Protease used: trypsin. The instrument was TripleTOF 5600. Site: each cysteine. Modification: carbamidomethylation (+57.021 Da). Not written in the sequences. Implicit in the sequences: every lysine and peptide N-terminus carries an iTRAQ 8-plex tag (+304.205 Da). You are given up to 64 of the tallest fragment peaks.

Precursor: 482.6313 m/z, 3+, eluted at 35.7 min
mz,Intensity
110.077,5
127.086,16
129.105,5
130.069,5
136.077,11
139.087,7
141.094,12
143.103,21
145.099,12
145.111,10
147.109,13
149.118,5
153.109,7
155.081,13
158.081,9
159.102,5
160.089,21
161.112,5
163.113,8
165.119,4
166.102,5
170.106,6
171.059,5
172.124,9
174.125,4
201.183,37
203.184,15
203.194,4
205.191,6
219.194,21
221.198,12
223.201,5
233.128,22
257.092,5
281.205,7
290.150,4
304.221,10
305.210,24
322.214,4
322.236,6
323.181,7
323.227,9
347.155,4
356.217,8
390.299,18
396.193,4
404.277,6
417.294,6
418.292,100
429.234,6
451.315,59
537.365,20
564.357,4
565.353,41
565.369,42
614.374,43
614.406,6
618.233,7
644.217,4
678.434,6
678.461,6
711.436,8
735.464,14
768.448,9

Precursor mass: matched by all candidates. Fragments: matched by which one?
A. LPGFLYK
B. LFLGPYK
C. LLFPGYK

Result: B, LFLGPYK. The b and y ions that match come to 3 for A, 7 for B and 5 for C.

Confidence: very high, 99%
Peak annotations:
- b1, 418.29
- y1, 451.32
- y2, 614.37
- b2, 565.35
- intact tag, 305.21
- a2, 537.37
- a1, 390.30
- internal-GP-28, 127.09
- b4, 735.46
- internal-GP, 155.08
- imm(Y), 136.08
- y4, 768.45
- y3, 711.44
- y3^2+, 356.22
- b3, 678.43